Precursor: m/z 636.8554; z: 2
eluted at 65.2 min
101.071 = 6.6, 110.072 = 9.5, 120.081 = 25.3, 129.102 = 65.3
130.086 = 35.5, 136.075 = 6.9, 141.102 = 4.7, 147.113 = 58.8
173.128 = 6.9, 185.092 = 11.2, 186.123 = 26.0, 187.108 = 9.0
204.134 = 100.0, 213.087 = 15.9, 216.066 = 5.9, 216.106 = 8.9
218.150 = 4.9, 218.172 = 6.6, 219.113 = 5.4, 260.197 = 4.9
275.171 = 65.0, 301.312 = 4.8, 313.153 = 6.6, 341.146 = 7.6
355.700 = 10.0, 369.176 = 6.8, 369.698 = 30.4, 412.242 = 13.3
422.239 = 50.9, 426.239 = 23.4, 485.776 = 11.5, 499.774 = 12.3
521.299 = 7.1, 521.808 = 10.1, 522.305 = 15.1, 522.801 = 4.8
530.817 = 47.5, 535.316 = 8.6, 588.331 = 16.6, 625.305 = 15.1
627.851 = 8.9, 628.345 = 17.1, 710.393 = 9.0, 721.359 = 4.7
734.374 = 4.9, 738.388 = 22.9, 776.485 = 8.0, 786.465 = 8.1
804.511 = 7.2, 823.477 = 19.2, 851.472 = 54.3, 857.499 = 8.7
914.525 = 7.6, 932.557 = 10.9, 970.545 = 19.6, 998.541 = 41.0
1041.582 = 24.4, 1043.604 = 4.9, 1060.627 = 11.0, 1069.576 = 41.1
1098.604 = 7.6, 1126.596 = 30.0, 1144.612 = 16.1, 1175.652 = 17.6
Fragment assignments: 147.113 is y1; 204.134 is y2; 275.171 is y3; 422.239 is y4; 804.511 is y7; 1060.627 is y9; 530.817 is y9++; 1175.652 is y10; 588.331 is y10++; 213.087 is b2; 341.146 is b3; 625.305 is b5; 313.153 is b5++; 738.388 is b6; 369.698 is b6++; 851.472 is b7; 426.239 is b7++; 998.541 is b8; 499.774 is b8++; 1069.576 is b9; 1126.596 is b10; 129.102 is y1-H2O; 130.086 is y1-NH3; 186.123 is y2-H2O; 187.108 is y2-NH3; 1043.604 is y9-NH3; 522.305 is y9-NH3++; 721.359 is b6-NH3; 185.092 is a2; 710.393 is a6; 823.477 is a7; 970.545 is a8; 1041.582 is a9; 1098.604 is a10; 627.851 is parent-H2O++; 628.345 is parent-NH3++; 219.113 is int(FA); 101.071 is Imm-Q; 120.081 is Imm-F
Ranked matches:
1. PDQQRLIFAGK (99%)
PTMs: none
Elemental formula: C57H93N17O16
Calculated monoisotopic mass: 1271.6986 Da
Mass error: -1.9 ppm
Intensity explained: 83%
Cleavages seen: 10 of 10
Measured neutral mass: 1271.696 Da
Peptide ends: one end was not made by the enzyme
Order not shown by the fragments: none

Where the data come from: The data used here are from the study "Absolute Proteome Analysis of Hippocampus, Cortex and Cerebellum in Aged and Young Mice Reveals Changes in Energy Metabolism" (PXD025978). The material is from Mus musculus. Sample details: strain: C57BL/10J; extract: SDS lysate, MED FASP LysC and trypsin digest. The proteins underwent trypsin digestion. The mass spectrometer used was Q Exactive HF, with HCD as the fragmentation method.